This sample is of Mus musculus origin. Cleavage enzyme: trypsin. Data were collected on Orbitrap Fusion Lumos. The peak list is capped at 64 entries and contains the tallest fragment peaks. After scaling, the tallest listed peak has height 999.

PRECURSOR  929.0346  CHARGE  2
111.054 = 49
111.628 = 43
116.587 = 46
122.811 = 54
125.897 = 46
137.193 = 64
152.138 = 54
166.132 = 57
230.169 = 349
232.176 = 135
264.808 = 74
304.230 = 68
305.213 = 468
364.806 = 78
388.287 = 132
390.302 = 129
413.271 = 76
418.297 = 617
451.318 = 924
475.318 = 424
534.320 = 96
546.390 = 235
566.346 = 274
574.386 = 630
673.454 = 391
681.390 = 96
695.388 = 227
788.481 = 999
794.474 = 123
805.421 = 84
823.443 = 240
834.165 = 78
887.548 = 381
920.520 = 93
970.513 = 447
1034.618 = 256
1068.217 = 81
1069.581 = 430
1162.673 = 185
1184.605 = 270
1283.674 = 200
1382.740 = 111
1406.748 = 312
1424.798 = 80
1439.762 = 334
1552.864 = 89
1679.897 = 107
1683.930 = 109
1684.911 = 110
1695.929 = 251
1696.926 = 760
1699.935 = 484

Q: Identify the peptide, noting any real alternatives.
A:
#1 (tmtpro)-LGVVDVFQEDK(tmtpro)	high, 99%

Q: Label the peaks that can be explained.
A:
305.213: cleaved tag
390.302: a1
418.297: b1
451.318: y1
475.318: b2
546.390: a3
566.346: y2
574.386: b3
673.454: b4
695.388: y3
788.481: b5
823.443: y4
887.548: b6
920.520: p-17^2+
970.513: y5
1034.618: b7
1069.581: y6
1162.673: b8
1184.605: y7
1283.674: y8
1382.740: y9
1406.748: b10
1439.762: y10

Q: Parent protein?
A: Leukocyte elastase inhibitor (Serpinb9, O08797), residues 287 to 297.

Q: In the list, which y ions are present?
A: y1, y2, y3, y4, y5, y6, y7, y8, y9 and y10.

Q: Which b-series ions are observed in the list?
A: b1, b2, b3, b4, b5, b6, b7, b8 and b10.